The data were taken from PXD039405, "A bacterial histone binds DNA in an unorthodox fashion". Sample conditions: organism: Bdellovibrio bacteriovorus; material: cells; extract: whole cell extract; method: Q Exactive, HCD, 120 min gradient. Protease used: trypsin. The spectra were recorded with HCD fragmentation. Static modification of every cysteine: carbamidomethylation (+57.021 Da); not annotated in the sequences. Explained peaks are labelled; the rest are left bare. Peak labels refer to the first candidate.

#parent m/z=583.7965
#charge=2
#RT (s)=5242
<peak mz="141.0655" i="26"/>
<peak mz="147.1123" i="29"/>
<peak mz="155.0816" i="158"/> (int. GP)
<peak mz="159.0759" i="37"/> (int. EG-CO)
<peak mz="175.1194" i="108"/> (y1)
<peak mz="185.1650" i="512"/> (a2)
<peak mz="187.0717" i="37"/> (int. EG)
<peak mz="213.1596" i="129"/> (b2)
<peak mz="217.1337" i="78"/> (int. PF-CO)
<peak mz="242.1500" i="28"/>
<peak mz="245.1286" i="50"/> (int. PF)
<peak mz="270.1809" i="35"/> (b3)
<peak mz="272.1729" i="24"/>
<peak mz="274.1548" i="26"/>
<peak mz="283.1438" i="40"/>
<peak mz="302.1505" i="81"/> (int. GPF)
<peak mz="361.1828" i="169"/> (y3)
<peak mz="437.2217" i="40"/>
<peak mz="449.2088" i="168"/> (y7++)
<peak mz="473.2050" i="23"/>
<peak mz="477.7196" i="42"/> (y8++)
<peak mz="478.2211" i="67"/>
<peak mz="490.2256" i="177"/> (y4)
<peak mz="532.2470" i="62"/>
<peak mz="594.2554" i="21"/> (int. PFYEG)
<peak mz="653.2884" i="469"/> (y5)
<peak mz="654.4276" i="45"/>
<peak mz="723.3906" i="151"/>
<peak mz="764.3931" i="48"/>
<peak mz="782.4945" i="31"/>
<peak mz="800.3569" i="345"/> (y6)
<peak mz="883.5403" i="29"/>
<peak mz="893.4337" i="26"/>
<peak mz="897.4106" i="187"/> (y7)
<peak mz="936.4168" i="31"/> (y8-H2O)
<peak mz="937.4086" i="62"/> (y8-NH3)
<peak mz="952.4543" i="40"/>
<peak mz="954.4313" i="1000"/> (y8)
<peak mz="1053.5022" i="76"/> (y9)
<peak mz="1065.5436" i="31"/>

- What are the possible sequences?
  LVGPFYEGER
Probability correct: 0.99

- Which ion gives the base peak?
  m/z 954.4313 is assigned as y8, that is, the last 8 residues (GPFYEGER), charge 1+.

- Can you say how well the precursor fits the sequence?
  The m/z should be 583.7957 in theory, so the error is +1.4 ppm.

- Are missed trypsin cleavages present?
  No site was missed.

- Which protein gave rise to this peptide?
  PLD phosphodiesterase domain-containing protein (Bd3603, Q6MHE6, Bdellovibrio bacteriovorus), residues 640 to 649.